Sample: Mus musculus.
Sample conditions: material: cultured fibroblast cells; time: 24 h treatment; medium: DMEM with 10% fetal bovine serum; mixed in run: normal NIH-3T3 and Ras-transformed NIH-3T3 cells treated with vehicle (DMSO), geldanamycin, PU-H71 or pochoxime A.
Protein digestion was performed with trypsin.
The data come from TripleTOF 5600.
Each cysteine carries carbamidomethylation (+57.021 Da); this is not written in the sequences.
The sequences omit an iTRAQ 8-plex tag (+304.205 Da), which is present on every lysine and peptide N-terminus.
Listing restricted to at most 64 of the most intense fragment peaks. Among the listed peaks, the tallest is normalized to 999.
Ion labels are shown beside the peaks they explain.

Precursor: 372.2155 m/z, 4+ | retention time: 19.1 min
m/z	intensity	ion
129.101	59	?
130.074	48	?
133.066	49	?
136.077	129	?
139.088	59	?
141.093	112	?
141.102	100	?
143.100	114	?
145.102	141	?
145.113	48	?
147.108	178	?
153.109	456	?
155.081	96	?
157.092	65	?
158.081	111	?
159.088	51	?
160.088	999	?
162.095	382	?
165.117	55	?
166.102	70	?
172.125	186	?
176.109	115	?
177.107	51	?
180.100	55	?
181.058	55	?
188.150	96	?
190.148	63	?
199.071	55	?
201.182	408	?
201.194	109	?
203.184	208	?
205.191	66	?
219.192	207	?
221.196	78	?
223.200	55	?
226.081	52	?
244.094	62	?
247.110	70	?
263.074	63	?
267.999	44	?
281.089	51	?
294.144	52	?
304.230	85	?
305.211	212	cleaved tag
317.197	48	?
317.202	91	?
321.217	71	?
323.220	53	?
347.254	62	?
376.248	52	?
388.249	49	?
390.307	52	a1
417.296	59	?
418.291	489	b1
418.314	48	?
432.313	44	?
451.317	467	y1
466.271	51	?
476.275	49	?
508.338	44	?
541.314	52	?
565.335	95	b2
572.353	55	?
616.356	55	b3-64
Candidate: LM(ox)DQNLK
Certainty: highly likely, 90%
Calculated mass: 1484.8482 Da
Precursor error: -10.3 ppm
Matched intensity: 18%
Backbone bonds with an ion: 3 of 6
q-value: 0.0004
Neutral mass: 1484.833 Da